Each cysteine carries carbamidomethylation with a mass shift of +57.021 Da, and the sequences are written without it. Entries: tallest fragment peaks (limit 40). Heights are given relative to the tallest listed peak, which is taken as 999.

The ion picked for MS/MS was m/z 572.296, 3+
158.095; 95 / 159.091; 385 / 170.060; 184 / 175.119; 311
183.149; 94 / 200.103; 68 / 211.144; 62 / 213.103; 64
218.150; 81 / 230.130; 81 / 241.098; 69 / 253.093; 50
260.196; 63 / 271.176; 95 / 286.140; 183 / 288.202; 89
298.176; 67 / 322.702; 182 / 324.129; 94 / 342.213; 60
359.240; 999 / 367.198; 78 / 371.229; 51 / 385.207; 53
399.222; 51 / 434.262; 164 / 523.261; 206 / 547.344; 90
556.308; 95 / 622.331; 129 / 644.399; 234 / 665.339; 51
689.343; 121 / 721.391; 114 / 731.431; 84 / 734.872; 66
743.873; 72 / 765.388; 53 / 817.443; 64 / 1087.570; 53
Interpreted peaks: W immonium 159.091 | y2 218.150 | a2 230.130 | y7 689.343 | y8 817.443 | y11 1087.570
Best hit: WAQELAAQKGDADLAK [fairly high, 90%]
Chemical formula: C75H119N21O25 | Theoretical neutral mass: 1713.8686 Da | Matched intensity: 15% | Source protein: Isocitrate dehydrogenase [NADP] (icdA, Q1LGX5) | Location: 672-687 | Protein's organism: Cupriavidus metallidurans | Neutral mass: 1713.866 Da | Termini: one end was not made by the enzyme | Order not fixed by the main ion series: W1-L5, A6-Q8, G10-L14, A15-K16

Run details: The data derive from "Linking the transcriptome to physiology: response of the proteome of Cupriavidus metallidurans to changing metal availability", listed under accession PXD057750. The biological material was derived from Cupriavidus metallidurans CH34. Digest: trypsin. Spectra were recorded on Orbitrap Exploris 480 using HCD fragmentation.